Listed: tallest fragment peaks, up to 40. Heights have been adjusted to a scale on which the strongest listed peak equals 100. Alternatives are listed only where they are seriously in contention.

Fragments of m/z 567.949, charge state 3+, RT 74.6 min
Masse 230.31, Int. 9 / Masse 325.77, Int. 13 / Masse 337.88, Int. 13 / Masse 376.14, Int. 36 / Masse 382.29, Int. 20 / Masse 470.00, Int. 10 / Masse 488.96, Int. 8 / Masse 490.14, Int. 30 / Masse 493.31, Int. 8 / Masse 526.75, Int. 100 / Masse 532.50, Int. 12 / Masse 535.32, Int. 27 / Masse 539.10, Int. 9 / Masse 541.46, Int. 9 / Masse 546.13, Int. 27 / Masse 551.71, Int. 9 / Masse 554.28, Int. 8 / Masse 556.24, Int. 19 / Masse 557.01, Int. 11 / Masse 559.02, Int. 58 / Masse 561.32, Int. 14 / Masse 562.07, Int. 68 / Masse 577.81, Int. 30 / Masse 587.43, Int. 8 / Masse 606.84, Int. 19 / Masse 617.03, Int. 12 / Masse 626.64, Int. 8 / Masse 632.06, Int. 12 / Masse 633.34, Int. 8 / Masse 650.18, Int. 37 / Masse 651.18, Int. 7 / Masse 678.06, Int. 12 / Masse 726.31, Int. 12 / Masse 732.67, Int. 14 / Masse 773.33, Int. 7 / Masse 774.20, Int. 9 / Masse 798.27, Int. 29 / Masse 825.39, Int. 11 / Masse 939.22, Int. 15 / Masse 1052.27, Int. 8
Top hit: [TMT6plex]-C[Carbamidomethyl]C[Carbamidomethyl]QFNLC[Carbamidomethyl]NK[TMT6plex] (0.99)
Modifications: a TMT 6/10/11-plex tag on the N-terminus, carbamidomethylation on C1, carbamidomethylation on C2, carbamidomethylation on C7 and a TMT 6/10/11-plex tag on K9; Formula: C65[13C]8H118N18[15N]2O20S3; Explained intensity: 48%; Bond coverage: 5 of 8; Source protein: CD59A glycoprotein (Cd59a, O55186); Protein positions: 87-95; Observed mass: 1700.825 Da; Order not fixed by the main ion series: C1-Q3, F4-N5
Peak assignments: 325.77 [y3^2], 376.14 [y1], 382.29 [y4^2], 470.00 [b5^2], 490.14 [y2], 526.75 [b6^2], 562.07 [precursor-H2O^3], 606.84 [b7^2], 650.18 [y3], 651.18 [y3 13C], 678.06 [b3], 939.22 [b5], 1052.27 [b6]

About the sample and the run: The study's record names Homo sapiens and Mus musculus. The study asks how loss or mutation of the proteasome shuttle UBQLN2, linked to familial ALS/FTD, changes the proteome of mouse neural tissue. This dataset is one TMT10-plex of hippocampus from Ubqln2 knockout and wild-type littermate male mice. It was split into 12 high-pH reversed-phase fractions, each analysed by SPS-MS3. Recorded for this sample: material: hippocampus; tmt channels: Ubqln2 knockout and wild type littermates mixed; method: TMT10-plex SPS-MS3, Orbitrap Fusion; fraction: 12. The proteins were cleaved with trypsin. The data were collected using CID fragmentation. Low-resolution MS/MS; allow 0.5 m/z on fragment masses.